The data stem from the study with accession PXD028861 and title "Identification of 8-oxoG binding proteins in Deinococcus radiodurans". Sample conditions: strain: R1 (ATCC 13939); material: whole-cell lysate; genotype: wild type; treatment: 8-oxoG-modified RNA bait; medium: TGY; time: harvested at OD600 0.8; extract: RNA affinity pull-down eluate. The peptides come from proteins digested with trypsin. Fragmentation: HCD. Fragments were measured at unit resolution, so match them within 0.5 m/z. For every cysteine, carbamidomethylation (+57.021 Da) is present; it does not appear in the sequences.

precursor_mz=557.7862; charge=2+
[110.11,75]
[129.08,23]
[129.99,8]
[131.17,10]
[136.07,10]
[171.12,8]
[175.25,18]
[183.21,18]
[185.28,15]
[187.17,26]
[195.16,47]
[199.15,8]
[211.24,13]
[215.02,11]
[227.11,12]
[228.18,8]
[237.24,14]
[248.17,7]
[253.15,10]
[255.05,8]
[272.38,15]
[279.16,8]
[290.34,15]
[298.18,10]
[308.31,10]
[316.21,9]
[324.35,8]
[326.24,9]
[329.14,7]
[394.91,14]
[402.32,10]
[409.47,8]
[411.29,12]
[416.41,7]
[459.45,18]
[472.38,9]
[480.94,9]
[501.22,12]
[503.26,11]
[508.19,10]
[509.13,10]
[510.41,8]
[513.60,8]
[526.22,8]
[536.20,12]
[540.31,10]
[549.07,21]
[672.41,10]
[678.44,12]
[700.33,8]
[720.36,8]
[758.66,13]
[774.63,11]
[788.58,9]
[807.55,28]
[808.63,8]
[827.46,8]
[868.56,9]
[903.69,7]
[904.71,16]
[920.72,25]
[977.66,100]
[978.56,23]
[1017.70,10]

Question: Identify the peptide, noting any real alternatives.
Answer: HGIEFENLR
Assignment confidence: almost certain, 99%

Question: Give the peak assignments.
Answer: 175.25 = y1, 195.16 = b2, 290.34 = b3-H2O, 308.31 = b3, 402.32 = y3, 409.47 = a4, 549.07 = p-H2O(2+), 678.44 = y5, 807.55 = y6, 808.63 = y6 iso1, 827.46 = b7, 903.69 = y7-NH3, 920.72 = y7, 977.66 = y8, 978.56 = y8 iso1

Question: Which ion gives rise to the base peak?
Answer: The peak at m/z 977.66 is the ion y8, which here means the last 8 residues (GIEFENLR), charge 1+.

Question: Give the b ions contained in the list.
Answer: b2, b3 and b7.

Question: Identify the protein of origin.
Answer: Endopeptidase IV-related protein (DR_2096, Q9RSM8), residues 167 to 175.

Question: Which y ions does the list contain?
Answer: y1, y3, y5, y6, y7 and y8.